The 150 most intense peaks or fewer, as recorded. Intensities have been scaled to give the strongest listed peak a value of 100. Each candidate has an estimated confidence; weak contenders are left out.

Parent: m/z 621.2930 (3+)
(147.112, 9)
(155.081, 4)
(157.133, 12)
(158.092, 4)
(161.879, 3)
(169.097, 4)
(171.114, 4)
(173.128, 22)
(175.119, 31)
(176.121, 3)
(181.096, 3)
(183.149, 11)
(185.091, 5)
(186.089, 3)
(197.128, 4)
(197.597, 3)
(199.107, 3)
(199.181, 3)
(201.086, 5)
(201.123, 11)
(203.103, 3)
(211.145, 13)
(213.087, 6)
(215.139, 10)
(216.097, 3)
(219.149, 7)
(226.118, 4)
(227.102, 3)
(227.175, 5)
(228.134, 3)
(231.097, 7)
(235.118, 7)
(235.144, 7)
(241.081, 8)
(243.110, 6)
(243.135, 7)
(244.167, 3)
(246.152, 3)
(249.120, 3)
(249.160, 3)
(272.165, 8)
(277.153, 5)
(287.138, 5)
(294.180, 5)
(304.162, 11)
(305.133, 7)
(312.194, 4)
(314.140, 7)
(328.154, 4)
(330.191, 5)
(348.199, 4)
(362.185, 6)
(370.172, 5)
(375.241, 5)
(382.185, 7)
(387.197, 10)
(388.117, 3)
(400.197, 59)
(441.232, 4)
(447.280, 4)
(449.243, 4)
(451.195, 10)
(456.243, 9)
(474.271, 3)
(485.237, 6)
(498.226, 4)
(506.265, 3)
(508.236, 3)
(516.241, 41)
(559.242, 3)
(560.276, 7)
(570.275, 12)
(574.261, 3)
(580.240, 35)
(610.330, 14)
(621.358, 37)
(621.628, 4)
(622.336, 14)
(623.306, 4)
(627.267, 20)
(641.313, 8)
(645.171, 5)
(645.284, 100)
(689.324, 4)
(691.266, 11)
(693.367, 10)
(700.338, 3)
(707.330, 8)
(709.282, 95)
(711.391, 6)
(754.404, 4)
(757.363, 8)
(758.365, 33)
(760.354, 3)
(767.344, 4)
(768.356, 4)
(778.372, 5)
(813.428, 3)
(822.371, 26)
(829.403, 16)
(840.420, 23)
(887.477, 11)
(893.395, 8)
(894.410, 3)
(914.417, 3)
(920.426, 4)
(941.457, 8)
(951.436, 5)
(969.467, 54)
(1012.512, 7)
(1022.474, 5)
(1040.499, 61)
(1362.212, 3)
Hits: {"YVHPLTEEAIEEM[Oxidation]ER": "secure"}
Modified residues: oxidation on M13; Elemental formula: C80H124N20O29S; Calculated mass: 1860.8564 Da; Error: +0.4 ppm; Bond coverage: 11 of 14; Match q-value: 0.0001; Organism: Homo sapiens; Measured neutral mass: 1860.857 Da
Fragment matches: 645.284 -> y5-CH4SO, 709.282 -> y5, 1040.499 -> b9, 400.197 -> b3, 969.467 -> b8, 516.241 -> y4-CH4SO, 580.240 -> y4, 758.365 -> y6-CH4SO, 175.119 -> y1, 822.371 -> y6, 840.420 -> b7, 829.403 -> y7-CH4SO, 610.330 -> b5, 211.145 -> int. PL, 570.275 -> int. PLTEE, 304.162 -> y2, 691.266 -> y5-H2O, 183.149 -> int. PL-CO, 215.139 -> int. LT, 451.195 -> y3, 693.367 -> b6-H2O, 387.197 -> y3-CH4SO, 893.395 -> y7, 641.313 -> int. PLTEEA, 231.097 -> int. TE, 235.144 -> a2, 235.118 -> int. HP, 243.135 -> int. IE, 382.185 -> b3-H2O, 1012.512 -> a9, 213.087 -> int. TE-H2O, 485.237 -> b8 2+, 711.391 -> b6, 201.086 -> int. EA, 294.180 -> int. PLT-H2O, 287.138 -> y2-NH3, 441.232 -> int. PLTE, 158.092 -> y1-NH3, 312.194 -> int. PLT, 197.128 -> int. LT-H2O, 203.103 -> int. TE-CO, 176.121 -> y1 13C

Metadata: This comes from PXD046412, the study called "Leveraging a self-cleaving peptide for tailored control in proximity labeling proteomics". The sample analysed here came from Homo sapiens. Sample conditions: material: cells; extract: streptavidin pull-down of biotinylated proteins. Enzyme used for proteolysis: trypsin. Spectrometer: Q Exactive HF. Fragment m/z values are singly charged equivalents where a charge could be assigned, and as recorded otherwise.